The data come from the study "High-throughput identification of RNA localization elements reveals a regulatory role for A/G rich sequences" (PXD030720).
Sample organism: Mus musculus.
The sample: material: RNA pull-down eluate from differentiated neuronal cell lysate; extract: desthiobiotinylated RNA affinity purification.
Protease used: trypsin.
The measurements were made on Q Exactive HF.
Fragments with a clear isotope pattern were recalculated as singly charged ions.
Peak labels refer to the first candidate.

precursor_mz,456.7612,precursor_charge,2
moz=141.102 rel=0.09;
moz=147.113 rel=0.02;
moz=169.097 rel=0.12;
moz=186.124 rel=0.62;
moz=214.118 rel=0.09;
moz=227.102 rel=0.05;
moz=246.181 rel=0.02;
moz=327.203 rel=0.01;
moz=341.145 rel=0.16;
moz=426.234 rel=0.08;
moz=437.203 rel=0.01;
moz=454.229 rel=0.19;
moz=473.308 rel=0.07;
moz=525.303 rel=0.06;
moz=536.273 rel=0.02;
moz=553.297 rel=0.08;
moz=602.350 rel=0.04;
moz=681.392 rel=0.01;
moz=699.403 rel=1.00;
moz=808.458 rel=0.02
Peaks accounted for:
y1	147.113
y2	246.181
y4	473.308
y5	602.350
y6	699.403
b2	214.118
y6-18	681.392
a2	186.124
int PE	227.102
int NLV	327.203
int PEN	341.145
int PENL	454.229
int PENLV	553.297
Proposed sequence: NVPENLVK
Reliability: firm, 99%
Lower-ranked matches: n/a
Elemental formula: C40H69N11O13
Monoisotopic mass: 911.5076 Da
Error: +0.2 ppm
Matched intensity: 86%
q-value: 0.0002
Protein: Aminoacyl tRNA synthase complex-interacting multifunctional protein 2 (Aimp2, Q8R010)
Protein positions: 160-167
Neutral mass: 911.508 Da
Order not fixed by the main ion series: N1-V2, N5-L6